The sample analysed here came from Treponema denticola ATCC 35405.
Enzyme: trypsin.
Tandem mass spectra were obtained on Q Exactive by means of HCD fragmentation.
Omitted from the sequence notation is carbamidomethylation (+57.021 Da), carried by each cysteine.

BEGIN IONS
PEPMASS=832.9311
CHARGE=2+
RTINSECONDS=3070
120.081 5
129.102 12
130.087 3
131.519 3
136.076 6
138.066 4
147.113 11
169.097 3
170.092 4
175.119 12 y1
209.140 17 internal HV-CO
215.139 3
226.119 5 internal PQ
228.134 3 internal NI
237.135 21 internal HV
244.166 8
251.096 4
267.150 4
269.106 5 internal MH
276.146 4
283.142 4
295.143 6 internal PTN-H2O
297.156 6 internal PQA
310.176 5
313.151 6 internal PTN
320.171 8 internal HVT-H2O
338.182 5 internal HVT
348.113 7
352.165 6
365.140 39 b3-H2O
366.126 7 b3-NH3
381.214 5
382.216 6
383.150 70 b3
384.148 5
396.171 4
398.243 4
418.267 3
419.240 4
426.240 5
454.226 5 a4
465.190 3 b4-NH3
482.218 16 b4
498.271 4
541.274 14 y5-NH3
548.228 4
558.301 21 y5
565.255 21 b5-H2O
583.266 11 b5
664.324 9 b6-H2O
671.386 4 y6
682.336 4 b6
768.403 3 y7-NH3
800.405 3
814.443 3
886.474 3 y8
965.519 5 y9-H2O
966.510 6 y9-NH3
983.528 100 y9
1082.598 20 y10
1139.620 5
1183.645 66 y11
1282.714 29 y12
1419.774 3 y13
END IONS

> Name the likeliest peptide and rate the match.
NMHVTVPTNIPQASR
Assignment confidence: near certain
Close rivals: none found

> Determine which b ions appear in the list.
b3, b4, b5 and b6.

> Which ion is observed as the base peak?
mz=983.528; ion=y9; description=the last 9 residues (PTNIPQASR), charge 1+